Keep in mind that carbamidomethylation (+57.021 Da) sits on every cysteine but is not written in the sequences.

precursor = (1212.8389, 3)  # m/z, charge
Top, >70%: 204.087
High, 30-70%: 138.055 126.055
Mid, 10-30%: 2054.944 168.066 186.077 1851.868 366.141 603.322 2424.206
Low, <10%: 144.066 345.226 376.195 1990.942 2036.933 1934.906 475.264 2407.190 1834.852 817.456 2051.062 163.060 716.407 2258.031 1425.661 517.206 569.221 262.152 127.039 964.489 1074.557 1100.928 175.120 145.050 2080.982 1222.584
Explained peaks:
175.120 → y1
262.152 → y2
376.195 → y3
475.264 → y4
603.322 → y6
716.407 → y7
817.456 → y8
964.489 → y9
1222.584 → y12
517.206 → b4
138.055 → ox HexNAc fragment
144.066 → ox HexNAc fragment
168.066 → ox HexNAc-2H2O
186.077 → ox HexNAc-H2O
204.087 → ox HexNAc
366.141 → ox HexHexNAc
1851.868 → Y0
2054.944 → Y1
2258.031 → Y2
Sequence: WTNDLGSN(+1784.63)M(+15.99)TIGAVNSR, probability 0.90
Modified residues: an N-glycan of composition HexNAc4Hex6 on N8 and oxidation on M9
Calculated mass: 3635.4925 Da
Mass error: +0.6 ppm
Precursor neutral mass: 3635.495 Da

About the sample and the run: The sample was taken from Homo sapiens. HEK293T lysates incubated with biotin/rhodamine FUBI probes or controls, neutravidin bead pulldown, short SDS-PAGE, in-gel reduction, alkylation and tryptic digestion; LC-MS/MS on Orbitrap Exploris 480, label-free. The proteins underwent trypsin digestion. Instrument of acquisition: Orbitrap Exploris 480. Where isotope peaks gave a fragment's charge, it was converted to its singly charged m/z.